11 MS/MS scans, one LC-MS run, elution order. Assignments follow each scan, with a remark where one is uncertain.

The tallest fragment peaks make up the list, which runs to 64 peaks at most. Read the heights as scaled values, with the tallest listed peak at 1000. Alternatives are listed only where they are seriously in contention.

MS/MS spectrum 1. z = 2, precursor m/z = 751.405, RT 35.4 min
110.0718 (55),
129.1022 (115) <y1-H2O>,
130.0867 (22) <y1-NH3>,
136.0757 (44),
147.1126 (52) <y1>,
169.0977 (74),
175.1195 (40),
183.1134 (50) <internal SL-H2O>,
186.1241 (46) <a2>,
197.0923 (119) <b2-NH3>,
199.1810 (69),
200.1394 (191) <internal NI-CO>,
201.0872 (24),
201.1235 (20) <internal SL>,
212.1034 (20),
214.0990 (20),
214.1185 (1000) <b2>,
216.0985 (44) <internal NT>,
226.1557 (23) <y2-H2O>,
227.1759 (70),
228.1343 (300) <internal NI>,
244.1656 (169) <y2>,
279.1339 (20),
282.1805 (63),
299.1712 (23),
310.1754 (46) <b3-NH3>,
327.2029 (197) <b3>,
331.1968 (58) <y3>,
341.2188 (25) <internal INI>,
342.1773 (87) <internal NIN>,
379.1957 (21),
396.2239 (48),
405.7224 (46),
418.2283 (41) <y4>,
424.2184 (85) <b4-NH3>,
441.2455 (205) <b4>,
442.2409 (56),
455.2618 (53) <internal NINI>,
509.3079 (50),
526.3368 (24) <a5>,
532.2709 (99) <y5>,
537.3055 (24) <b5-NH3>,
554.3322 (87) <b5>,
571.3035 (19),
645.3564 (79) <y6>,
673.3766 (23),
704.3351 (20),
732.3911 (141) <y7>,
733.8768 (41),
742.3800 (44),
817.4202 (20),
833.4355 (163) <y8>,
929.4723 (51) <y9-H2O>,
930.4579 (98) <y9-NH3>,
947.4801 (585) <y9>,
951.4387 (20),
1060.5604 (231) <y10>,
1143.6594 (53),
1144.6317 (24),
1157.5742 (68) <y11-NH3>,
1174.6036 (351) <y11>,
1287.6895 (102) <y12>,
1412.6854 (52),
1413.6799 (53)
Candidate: VNININTSLNSSPK isolated at M+1
Confidence in the match: 0.99
Not ruled out: -
Mods: none
Chemical formula: C63H109N19O23
From protein: ENTH domain-containing protein (PSYICH_LOCUS4101, A0A9P0CNY9)
Protein positions: 258-271
Taxon: Psylliodes chrysocephalus

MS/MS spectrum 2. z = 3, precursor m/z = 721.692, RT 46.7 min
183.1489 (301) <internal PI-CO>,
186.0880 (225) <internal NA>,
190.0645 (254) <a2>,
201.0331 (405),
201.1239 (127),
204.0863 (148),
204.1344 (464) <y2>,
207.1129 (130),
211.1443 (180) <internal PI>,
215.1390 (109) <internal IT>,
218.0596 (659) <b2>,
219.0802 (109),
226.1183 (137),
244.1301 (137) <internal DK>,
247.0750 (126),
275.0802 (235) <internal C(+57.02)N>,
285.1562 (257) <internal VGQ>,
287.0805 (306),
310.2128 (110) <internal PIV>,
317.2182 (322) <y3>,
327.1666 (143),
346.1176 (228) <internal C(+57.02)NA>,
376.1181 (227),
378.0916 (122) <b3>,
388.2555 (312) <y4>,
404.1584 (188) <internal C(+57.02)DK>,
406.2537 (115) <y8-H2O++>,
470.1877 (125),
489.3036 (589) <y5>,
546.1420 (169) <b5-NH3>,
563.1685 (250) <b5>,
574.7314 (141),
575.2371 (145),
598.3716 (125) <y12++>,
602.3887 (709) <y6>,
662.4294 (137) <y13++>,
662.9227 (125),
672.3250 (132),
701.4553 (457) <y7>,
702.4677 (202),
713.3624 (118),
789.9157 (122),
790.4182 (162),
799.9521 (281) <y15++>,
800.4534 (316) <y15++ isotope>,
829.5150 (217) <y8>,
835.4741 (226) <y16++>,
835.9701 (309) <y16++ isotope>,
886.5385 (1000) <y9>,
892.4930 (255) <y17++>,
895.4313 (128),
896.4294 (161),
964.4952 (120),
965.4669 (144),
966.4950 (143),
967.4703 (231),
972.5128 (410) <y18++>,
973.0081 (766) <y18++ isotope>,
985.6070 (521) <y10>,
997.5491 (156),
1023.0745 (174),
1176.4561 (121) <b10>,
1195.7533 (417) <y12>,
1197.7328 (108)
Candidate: GC(+57.02)C(+57.02)NAC(+57.02)DKPIVGQVITALGK isolated at M+2
Confidence in the match: 0.99
Not ruled out: -
Mods: carbamidomethylation on C2, carbamidomethylation on C3 and carbamidomethylation on C6
Chemical formula: C89H153N27O29S3
From protein: LIM zinc-binding domain-containing protein (PSYICH_LOCUS10856, A0A9P0GD05)
Protein positions: 20-39
Taxon: Psylliodes chrysocephalus

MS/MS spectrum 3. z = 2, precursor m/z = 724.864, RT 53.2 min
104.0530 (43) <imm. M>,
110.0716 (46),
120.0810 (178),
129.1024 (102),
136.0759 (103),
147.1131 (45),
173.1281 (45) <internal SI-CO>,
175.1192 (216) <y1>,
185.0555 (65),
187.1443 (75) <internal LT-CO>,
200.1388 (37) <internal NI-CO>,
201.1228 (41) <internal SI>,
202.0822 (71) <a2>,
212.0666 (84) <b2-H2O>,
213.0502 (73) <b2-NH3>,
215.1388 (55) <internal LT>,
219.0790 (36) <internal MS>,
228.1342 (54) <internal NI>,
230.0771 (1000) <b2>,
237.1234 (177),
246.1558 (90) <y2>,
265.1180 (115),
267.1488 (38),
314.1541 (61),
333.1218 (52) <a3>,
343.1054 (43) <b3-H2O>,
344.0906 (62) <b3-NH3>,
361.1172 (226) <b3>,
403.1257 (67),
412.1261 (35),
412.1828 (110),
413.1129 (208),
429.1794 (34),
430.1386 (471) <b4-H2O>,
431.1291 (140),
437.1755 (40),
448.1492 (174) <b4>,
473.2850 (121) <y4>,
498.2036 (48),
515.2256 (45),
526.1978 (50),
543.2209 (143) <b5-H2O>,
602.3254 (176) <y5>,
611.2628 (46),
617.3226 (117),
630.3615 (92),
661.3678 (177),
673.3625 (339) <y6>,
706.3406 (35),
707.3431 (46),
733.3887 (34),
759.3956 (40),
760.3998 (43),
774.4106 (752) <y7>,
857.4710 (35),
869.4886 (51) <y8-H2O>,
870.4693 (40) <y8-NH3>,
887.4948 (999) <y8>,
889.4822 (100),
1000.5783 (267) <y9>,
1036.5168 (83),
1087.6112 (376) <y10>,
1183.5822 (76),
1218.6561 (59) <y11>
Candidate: DNMSILTAENIAR isolated at M+1
Confidence in the match: 0.99
Not ruled out: -
Mods: none
Chemical formula: C59H102N18O22S
From protein: Glyoxylate reductase/hydroxypyruvate reductase (PSYICH_LOCUS36, A0A9P0CG54)
Protein positions: 296-308
Taxon: Psylliodes chrysocephalus

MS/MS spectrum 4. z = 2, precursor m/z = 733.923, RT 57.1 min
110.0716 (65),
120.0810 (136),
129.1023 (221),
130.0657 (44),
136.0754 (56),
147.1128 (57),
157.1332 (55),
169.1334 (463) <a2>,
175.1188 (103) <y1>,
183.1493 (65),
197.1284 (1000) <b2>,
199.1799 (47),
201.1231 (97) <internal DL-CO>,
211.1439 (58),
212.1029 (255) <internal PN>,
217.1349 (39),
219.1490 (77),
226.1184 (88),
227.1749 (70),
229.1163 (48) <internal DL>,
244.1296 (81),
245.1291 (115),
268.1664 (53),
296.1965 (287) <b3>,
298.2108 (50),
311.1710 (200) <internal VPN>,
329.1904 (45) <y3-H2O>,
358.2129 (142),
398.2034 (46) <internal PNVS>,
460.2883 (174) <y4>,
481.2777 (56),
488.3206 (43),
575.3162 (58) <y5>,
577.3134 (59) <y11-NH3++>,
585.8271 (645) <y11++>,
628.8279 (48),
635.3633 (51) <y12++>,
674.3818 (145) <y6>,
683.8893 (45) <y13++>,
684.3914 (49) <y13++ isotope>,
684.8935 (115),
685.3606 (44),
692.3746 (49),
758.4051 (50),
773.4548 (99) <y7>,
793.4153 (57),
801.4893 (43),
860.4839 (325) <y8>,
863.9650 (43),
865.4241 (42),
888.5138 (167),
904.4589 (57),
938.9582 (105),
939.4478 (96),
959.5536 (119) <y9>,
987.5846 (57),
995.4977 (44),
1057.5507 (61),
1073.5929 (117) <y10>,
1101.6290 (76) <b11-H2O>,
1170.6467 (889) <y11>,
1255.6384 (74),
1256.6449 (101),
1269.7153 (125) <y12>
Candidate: VPVPNVSVVDLTAR isolated at M+1
Confidence in the match: 0.99
Not ruled out: -
Mods: none
Chemical formula: C65H112N18O20
From protein: Glyceraldehyde-3-phosphate dehydrogenase (PSYICH_LOCUS6819, A0A9P0CQT7)
Protein positions: 232-245
Taxon: Psylliodes chrysocephalus

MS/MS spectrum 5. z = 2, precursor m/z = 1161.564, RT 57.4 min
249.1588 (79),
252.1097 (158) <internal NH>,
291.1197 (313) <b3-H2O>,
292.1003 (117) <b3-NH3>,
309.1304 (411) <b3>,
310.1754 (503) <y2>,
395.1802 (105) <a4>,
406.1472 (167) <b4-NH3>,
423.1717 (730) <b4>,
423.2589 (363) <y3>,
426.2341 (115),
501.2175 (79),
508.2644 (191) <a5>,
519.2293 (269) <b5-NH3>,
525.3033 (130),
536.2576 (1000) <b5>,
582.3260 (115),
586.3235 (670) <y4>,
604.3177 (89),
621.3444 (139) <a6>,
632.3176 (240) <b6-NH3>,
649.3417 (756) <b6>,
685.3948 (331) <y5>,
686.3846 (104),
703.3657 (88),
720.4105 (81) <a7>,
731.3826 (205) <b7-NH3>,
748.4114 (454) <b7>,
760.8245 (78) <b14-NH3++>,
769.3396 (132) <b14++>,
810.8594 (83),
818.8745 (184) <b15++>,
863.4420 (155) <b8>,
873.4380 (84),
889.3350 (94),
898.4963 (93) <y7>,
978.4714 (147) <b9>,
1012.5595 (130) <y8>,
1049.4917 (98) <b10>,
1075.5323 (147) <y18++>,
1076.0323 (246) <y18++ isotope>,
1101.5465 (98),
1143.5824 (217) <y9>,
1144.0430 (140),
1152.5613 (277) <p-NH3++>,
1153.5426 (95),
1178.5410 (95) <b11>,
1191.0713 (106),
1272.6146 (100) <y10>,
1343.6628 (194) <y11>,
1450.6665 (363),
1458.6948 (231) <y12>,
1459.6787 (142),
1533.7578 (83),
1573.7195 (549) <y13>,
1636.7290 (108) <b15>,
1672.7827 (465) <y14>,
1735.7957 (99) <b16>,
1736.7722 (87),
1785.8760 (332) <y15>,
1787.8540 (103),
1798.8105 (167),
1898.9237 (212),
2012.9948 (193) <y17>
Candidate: GNHNLLVDDAEMNNVVYLYK isolated at M+1
Confidence in the match: 0.99
Not ruled out: -
Mods: none
Chemical formula: C102H157N27O33S
From protein: C-CAP/cofactor C-like domain-containing protein (PSYICH_LOCUS6507, A0A9P0CT59)
Protein positions: 280-299
Taxon: Psylliodes chrysocephalus

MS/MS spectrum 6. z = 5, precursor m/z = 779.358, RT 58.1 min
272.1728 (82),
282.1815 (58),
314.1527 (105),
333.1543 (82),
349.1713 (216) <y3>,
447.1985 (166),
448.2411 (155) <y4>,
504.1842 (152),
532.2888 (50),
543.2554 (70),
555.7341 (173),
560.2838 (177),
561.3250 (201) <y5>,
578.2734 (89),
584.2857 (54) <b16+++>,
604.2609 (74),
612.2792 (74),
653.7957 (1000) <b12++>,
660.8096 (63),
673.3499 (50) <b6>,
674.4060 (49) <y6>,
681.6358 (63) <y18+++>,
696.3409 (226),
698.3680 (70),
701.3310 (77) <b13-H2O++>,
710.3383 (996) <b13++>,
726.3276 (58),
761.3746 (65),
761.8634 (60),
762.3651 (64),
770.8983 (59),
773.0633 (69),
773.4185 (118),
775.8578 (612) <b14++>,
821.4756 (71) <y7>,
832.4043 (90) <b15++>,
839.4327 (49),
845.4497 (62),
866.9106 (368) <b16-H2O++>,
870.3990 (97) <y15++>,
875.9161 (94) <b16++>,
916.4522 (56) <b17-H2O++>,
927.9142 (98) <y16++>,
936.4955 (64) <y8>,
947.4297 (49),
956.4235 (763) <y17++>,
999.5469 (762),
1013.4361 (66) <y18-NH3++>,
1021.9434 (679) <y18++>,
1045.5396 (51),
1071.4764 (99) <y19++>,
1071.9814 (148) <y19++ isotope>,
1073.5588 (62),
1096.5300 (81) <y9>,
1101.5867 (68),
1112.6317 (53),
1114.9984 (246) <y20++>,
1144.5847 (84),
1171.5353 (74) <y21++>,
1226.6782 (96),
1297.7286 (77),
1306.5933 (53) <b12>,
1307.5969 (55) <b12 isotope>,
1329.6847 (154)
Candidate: VPHTTHC(+57.02)LSTGDIMISVMGDNDDNGKC(+57.02)DFILVDSK isolated at M+1
Confidence in the match: 0.99
Not ruled out: -
Mods: carbamidomethylation on C7 and carbamidomethylation on C27
Chemical formula: C162H259N45O58S4
From protein: Methanethiol oxidase (PSYICH_LOCUS6523, A0A9P0CSW1)
Protein positions: 135-169
Taxon: Psylliodes chrysocephalus

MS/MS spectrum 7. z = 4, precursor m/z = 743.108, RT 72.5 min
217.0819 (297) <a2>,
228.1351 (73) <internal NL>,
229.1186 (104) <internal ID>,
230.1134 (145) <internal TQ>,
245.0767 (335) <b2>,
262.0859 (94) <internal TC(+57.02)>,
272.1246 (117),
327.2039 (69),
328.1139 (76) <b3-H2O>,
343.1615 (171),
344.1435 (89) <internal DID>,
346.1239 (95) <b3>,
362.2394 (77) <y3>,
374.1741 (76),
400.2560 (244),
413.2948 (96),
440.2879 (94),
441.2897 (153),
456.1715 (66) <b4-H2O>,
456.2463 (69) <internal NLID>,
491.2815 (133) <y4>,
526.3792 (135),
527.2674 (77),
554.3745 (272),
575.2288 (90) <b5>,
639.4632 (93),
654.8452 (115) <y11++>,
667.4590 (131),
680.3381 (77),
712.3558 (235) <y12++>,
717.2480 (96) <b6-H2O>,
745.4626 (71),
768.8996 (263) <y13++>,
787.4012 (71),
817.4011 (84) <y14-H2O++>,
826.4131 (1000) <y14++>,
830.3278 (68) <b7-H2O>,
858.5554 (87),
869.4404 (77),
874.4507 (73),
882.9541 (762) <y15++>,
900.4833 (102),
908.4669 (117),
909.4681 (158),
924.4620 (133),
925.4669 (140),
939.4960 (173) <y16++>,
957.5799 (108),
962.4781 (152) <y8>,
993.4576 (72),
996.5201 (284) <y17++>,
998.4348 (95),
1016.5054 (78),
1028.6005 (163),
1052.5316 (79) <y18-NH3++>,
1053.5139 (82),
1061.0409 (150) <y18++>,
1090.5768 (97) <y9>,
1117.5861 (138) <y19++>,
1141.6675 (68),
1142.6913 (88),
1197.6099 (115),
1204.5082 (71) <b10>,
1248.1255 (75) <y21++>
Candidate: DETQTC(+57.02)LENLIDIDAFKNELDESKK isolated at M+1
Confidence in the match: 0.99
Not ruled out: -
Mods: carbamidomethylation on C6
Chemical formula: C125H202N32O49S
From protein: Uncharacterized protein (PSYICH_LOCUS5165, A0A9P0CR19)
Protein positions: 52-76
Taxon: Psylliodes chrysocephalus

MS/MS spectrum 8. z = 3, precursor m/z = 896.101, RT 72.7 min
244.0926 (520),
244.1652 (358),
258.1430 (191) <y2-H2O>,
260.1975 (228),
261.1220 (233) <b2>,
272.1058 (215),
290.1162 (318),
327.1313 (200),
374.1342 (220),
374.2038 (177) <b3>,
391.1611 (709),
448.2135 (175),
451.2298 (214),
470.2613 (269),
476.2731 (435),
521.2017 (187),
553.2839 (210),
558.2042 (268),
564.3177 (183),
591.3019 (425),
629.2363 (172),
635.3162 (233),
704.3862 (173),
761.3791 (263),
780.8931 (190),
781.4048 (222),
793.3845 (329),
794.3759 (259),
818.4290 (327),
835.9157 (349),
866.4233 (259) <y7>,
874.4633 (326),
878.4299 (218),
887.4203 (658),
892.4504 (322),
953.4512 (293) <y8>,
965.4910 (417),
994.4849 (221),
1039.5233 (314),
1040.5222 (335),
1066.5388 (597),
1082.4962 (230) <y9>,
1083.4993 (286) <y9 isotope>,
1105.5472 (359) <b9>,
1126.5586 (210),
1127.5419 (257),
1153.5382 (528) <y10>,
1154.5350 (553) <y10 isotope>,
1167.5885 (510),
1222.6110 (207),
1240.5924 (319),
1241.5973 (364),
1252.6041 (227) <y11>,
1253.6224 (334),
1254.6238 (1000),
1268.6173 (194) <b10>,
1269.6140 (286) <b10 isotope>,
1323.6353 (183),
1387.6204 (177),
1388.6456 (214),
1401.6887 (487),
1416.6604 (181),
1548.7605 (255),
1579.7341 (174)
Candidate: YPITEYQPIYYVAESFEDAKEK isolated at M+3
Confidence in the match: 0.90
Not ruled out: -
Mods: none
Chemical formula: C126H179N25O40
From protein: phenylalanine 4-monooxygenase (PSYICH_LOCUS2991, A0A9P0G8Q8)
Protein positions: 388-409
Taxon: Psylliodes chrysocephalus

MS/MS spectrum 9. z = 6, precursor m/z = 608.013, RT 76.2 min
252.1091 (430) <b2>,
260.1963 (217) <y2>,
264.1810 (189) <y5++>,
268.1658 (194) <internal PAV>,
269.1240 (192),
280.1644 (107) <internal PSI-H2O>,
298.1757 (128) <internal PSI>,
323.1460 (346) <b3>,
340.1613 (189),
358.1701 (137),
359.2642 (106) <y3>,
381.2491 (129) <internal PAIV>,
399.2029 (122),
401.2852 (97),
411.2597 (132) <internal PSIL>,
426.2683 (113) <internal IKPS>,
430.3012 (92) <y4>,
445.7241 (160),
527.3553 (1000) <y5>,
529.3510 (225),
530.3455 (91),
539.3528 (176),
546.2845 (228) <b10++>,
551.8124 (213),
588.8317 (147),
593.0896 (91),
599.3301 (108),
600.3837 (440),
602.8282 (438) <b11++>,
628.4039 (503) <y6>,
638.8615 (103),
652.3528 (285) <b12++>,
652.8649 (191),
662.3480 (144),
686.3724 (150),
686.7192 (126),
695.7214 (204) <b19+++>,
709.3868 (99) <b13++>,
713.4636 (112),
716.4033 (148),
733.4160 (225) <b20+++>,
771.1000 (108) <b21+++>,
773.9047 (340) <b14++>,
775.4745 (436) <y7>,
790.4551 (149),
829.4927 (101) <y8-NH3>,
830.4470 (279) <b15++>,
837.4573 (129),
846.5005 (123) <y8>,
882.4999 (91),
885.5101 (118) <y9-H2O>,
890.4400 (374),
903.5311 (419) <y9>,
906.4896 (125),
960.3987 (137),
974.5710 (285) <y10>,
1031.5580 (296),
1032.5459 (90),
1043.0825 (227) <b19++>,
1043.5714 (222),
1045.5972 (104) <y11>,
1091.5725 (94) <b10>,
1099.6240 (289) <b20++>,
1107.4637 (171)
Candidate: NHAPIKDFPAIVNEIKPSILIGASAAAGAFTPAVLK isolated at M+1
Confidence in the match: 0.99
Not ruled out: -
Mods: none
Chemical formula: C169H273N43O46
From protein: Malic enzyme (PSYICH_LOCUS2611, A0A9P0CCI7)
Protein positions: 394-429
Taxon: Psylliodes chrysocephalus

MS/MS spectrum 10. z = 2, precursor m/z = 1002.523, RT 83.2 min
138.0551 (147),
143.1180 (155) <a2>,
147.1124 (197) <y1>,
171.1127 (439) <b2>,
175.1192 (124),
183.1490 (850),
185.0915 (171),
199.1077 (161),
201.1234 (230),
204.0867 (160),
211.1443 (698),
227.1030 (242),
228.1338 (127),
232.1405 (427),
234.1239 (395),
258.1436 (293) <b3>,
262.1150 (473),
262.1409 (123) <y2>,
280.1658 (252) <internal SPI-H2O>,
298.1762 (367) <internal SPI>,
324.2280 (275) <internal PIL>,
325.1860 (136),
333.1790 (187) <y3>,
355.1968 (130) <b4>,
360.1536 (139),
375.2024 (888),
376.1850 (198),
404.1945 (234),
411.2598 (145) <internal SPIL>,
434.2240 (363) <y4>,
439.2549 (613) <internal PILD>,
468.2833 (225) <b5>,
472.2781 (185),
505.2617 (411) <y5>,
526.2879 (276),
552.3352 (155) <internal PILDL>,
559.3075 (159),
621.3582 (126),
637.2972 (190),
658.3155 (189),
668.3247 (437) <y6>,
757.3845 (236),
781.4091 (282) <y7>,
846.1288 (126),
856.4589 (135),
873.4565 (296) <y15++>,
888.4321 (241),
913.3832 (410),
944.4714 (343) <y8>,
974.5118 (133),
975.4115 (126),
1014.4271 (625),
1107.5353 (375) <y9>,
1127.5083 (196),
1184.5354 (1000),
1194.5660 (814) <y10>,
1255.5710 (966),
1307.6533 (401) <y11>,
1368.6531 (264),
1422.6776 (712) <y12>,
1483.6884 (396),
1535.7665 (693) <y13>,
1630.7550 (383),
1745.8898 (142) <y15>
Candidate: VASPILDLSYYLYATADK isolated at M+1
Confidence in the match: 0.99
Not ruled out: -
Mods: none
Chemical formula: C94H143N19O29
From protein: CHK kinase-like domain-containing protein (PSYICH_LOCUS9448, A0A9P0CYF7)
Protein positions: 322-339
Taxon: Psylliodes chrysocephalus

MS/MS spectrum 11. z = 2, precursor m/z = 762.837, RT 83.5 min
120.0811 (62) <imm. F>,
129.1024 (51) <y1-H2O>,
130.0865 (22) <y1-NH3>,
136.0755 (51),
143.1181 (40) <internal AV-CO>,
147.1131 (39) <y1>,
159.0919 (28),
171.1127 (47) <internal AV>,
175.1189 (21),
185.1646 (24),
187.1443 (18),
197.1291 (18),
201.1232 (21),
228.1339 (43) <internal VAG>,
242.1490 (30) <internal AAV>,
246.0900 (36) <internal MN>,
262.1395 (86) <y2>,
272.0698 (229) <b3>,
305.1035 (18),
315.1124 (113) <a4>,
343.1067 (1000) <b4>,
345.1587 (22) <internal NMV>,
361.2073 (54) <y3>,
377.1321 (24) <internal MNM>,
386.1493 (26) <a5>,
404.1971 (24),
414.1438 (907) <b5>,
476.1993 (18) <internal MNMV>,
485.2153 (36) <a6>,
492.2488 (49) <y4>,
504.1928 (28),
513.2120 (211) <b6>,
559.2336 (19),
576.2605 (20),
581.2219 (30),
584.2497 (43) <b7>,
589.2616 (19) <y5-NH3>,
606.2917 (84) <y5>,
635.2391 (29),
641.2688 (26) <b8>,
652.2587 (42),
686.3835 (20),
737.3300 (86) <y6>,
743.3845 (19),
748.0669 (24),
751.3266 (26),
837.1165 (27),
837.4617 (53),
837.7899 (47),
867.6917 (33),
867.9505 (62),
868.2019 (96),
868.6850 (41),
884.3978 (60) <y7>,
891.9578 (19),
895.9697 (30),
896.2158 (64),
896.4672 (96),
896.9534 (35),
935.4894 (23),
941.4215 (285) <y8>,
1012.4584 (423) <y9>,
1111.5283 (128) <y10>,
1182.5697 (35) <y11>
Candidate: C(+39.99)GAAAVAGFMNMVDK
Confidence in the match: 0.70
Not ruled out: other 0.30

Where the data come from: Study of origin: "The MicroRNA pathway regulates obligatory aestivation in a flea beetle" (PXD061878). Organism of origin: Psylliodes chrysocephalus. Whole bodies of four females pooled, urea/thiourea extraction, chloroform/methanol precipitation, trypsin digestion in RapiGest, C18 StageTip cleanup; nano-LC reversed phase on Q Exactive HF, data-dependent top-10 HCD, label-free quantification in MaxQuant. Conditions of this sample: material: whole body, adult females (pool of 4). Digestion of the proteins employed trypsin. Fragmentation type: HCD.